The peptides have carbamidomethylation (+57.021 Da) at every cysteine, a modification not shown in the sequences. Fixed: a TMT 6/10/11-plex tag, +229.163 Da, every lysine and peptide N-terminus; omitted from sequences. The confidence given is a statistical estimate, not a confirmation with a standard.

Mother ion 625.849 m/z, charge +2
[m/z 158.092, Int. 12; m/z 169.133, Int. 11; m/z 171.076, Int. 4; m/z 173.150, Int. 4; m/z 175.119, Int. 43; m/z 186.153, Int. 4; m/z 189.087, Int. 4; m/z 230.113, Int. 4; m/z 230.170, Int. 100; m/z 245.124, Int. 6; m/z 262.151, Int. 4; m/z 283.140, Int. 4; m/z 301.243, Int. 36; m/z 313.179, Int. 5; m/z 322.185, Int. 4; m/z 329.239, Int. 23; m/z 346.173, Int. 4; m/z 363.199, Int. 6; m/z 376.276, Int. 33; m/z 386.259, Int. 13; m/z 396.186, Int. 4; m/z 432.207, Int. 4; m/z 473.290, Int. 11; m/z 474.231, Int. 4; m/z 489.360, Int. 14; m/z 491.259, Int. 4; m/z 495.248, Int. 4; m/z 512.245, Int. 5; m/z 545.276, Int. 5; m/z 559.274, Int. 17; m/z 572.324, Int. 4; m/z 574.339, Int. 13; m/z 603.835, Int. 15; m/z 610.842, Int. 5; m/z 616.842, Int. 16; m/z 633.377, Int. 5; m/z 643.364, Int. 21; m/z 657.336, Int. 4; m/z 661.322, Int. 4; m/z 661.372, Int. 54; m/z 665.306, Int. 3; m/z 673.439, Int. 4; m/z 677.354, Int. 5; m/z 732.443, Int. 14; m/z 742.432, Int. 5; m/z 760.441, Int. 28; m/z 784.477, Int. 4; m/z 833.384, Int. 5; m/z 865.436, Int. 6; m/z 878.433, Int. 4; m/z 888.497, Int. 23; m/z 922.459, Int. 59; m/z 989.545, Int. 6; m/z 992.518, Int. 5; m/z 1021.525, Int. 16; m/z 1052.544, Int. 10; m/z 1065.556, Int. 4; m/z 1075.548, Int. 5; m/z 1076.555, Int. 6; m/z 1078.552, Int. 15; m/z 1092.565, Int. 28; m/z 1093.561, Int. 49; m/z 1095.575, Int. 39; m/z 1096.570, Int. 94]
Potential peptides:
#1 VGSTSVQTSR: 0.99
Formula: C48[13C]4H92N15[15N]O19
Calculated mass: 1249.6829 Da
Bond coverage: 9 of 9
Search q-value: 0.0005
Source protein: Complement C1s subcomponent (C1S, P09871)
Precursor neutral mass: 1249.683 Da
Annotated peaks:
- 158.092: y1-NH3
- 171.076: int ST-H2O
- 175.119: y1
- 189.087: int ST
- 230.113: int QT
- 230.170: cleaved tag
- 245.124: y2-NH3
- 262.151: y2
- 301.243: a1
- 329.239: b1
- 346.173: y3-NH3
- 363.199: y3
- 386.259: b2
- 473.290: b3
- 474.231: y4-NH3
- 491.259: y4
- 574.339: b4
- 616.842: precursor-H2O²⁺
- 633.377: a5
- 643.364: b5-H2O
- 661.372: b5
- 677.354: y6
- 732.443: a6
- 742.432: b6-H2O
- 760.441: b6
- 865.436: y8
- 888.497: b7
- 922.459: y9
- 989.545: b8

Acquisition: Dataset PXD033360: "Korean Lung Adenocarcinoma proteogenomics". Derived from Homo sapiens. Conditions of this sample: material: lung tissue; clinical group: never-smoker lung adenocarcinoma without EGFR or ALK alteration; extract: tryptic peptides, high-pH reversed-phase fraction, global proteome; fraction: 12. Protease: trypsin. These are HCD spectra acquired on Q Exactive.